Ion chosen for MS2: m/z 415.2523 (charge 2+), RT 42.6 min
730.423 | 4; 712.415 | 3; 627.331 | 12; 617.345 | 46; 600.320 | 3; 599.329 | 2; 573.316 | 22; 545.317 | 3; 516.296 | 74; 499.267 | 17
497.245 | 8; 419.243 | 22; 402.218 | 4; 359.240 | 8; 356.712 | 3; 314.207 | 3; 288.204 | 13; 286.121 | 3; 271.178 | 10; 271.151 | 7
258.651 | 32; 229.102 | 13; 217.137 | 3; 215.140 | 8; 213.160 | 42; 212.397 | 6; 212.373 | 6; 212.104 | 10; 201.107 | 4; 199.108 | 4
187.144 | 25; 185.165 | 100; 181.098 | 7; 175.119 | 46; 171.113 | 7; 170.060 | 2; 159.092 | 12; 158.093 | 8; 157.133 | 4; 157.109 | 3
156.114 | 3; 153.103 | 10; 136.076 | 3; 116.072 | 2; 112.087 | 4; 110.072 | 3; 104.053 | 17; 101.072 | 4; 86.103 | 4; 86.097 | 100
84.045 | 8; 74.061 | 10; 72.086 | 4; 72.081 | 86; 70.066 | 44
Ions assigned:
70.066	immonium P
72.081	immonium V
74.061	immonium T
86.097	immonium L/I
104.053	immonium M
112.087	immonium R-NH3
157.109	y1-H2O
158.093	y1-NH3
171.113	TP-CO internal
175.119	y1
181.098	TP-H2O internal
185.165	a2
187.144	LT-CO internal
199.108	TP internal
201.107	PM-CO internal
213.160	b2
215.140	LT internal
229.102	PM internal
258.651	y4²⁺
271.178	y2-NH3
288.204	y2
314.207	b3
356.712	y6-H2O²⁺
402.218	y3-NH3
419.243	y3
499.267	y4-NH3
516.296	y4
599.329	y5-H2O
600.320	y5-NH3
617.345	y5
712.415	y6-H2O
730.423	y6
Call: VLTPMIR, 99%
PTMs: none; Calculated mass: 828.4891 Da; Explained intensity: 84%; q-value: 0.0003; Measured neutral mass: 828.490 Da

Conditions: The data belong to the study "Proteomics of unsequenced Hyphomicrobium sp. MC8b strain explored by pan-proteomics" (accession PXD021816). The specimen is from Hyphomicrobium sp. MC8b. Conditions of this sample: strain: MC8b; material: cells; medium: mineral minimal medium; time: exponential phase; genome: PRJEB40967. The protein sample was treated with trypsin for digestion. The instrument was Q Exactive HF.